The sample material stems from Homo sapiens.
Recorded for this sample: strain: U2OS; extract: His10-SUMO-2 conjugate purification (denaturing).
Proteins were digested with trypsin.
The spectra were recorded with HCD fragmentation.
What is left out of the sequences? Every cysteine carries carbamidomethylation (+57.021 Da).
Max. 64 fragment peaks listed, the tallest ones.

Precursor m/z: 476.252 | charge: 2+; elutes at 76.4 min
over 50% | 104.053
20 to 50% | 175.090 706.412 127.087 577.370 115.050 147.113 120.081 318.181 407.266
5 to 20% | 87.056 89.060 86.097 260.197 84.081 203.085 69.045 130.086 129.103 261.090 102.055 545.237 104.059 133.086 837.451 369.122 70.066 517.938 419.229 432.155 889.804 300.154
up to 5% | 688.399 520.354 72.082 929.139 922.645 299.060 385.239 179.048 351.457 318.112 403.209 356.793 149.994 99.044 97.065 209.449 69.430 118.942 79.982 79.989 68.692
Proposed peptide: [Carbamyl]-AMEGIFIK (confidence 0.99)
Modifications: carbamylation on the N-terminus
Elemental formula: C43H70N10O12S
Calculated monoisotopic mass: 950.4895 Da
Intensity explained: 65%
Backbone bonds with an ion: 7 of 7
Taxon: Homo sapiens
Precursor neutral mass: 950.489 Da
Peak labels: 84.08 [immonium K-17], 86.10 [immonium L/I], 87.06 [a1], 102.06 [immonium E], 104.05 [immonium M], 115.05 [b1], 120.08 [immonium F], 129.10 [y1-18], 130.09 [y1-17], 147.11 [y1], 260.20 [y2], 261.09 [ME internal], 300.15 [EGI internal], 318.11 [MEG internal], 318.18 [GIF internal], 407.27 [y3], 419.23 [y7^2], 432.16 [b4], 520.35 [y4], 545.24 [b5], 577.37 [y5], 688.40 [y6-18], 706.41 [y6], 837.45 [y7]